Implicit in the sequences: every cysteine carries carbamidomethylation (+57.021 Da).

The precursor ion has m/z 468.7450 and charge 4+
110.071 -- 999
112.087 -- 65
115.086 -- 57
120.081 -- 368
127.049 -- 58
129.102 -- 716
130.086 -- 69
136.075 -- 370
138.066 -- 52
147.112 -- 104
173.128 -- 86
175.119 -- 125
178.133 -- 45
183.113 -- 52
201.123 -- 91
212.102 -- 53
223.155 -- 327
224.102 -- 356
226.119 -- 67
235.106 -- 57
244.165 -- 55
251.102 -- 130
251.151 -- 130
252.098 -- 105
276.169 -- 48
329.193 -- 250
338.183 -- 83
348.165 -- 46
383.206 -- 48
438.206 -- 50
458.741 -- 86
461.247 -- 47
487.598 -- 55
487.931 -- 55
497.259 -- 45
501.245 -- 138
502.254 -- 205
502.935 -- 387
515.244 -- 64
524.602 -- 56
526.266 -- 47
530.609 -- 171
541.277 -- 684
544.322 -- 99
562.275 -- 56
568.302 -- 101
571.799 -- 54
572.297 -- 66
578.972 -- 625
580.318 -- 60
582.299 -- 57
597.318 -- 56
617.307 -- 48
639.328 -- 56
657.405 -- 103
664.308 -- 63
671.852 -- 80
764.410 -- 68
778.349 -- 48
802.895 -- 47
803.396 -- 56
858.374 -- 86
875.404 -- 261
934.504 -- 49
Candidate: HIDFSLRSPYGGGRPGR [high, 99%]
Modified residues: none; Calculated monoisotopic mass: 1870.9551 Da; Precursor mass error: -2.2 ppm; Bonds covered: 7 of 16; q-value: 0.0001; Protein match: Small ribosomal subunit protein uS4 (RPS9, P46781); Protein positions: 156-172; Taxon: Homo sapiens
Peak annotations:
- immonium H, 110.071
- immonium R-NH3, 112.087
- immonium F, 120.081
- immonium Y, 136.075
- int. SL-CO, 173.128
- y1, 175.119
- int. SL-H2O, 183.113
- int. SL, 201.123
- a2, 223.155
- int. FS, 235.106
- b2, 251.151
- y3, 329.193
- a3, 338.183
- b3-H2O, 348.165
- y9 2+, 458.741
- y10 2+, 502.254
- y14 3+, 502.935
- y15 3+, 541.277
- y11-NH3 2+, 571.799
- y11-NH3 2+ isotope, 572.297
- y16 3+, 578.972
- y7-NH3, 639.328
- y13-NH3 2+, 671.852
- y15-NH3 2+, 802.895
- y15-NH3 2+ isotope, 803.396

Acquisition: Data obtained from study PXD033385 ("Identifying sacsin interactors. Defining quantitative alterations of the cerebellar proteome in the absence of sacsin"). The study's record names Homo sapiens and Mus musculus. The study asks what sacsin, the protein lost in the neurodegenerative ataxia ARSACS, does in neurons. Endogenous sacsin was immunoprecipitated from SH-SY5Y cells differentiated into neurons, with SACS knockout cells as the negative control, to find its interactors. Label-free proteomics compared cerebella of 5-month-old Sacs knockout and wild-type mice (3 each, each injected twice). Experimental condition: strain: C57BL/6; material: cerebellum; genotype: wild type; extract: whole tissue lysate (8 M urea); method: Orbitrap Exploris 480. The digesting enzyme was trypsin. These are HCD spectra.